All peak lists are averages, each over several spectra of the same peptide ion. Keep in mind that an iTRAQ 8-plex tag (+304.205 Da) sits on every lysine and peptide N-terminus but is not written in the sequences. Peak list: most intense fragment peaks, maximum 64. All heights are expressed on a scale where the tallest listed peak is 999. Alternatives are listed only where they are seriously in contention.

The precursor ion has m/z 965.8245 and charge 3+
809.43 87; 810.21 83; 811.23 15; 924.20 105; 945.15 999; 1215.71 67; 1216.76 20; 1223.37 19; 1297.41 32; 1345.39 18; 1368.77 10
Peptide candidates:
1. AM(+15.99)PNTLM(+15.99)FRPADGNETAGAYK	possible, 60%
Assigned peaks: none

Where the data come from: Sample species: Arabidopsis thaliana. Fragmentation method: CID. MS2 resolution: low (0.5 m/z tolerance).